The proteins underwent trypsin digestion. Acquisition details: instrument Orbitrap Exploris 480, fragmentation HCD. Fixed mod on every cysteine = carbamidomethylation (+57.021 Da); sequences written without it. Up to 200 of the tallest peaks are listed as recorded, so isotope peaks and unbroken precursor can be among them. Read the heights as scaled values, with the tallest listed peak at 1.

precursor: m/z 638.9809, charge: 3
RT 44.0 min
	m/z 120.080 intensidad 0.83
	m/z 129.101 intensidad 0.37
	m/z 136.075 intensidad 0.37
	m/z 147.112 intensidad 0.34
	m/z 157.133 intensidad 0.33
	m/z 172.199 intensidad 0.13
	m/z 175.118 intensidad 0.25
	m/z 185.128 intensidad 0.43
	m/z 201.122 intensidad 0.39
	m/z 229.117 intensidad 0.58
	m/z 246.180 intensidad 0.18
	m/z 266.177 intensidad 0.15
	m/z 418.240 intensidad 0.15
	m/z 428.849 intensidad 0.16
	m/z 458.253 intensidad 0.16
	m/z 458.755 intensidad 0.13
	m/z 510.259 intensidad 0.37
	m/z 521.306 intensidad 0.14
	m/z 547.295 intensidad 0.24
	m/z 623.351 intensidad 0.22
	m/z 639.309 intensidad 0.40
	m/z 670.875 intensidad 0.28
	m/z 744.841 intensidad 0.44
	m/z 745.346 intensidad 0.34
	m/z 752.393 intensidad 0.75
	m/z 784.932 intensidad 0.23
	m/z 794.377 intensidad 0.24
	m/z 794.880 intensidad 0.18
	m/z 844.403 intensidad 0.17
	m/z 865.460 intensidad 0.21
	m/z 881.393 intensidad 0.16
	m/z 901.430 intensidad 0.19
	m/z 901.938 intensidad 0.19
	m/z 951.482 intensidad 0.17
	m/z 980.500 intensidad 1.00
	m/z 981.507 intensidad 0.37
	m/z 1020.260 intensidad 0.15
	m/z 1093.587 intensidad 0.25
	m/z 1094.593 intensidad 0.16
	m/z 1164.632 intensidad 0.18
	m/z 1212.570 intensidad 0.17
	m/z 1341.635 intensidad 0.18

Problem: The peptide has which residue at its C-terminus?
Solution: Lysine, symbol K.

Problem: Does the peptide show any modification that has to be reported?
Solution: No modification to report.

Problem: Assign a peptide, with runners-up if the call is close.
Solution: IDVVFECTGLFTDRDK
Probability correct: 0.99
Could also be: none

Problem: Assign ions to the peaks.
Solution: 147.112: y1; 418.240: y3; 951.482: y8; 1212.570: y10; 744.841: y12^2; 794.377: y13^2; 901.430: y15^2; 229.117: b2; 129.101: y1-H2O; 201.122: a2; 120.080: Imm-F; 745.346: y12^2 M+1; 794.880: y13^2 M+1; 901.938: y15^2 M+1

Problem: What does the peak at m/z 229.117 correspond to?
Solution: Identity of m/z 229.117: b2 - the first 2 residues (ID), charge 1+.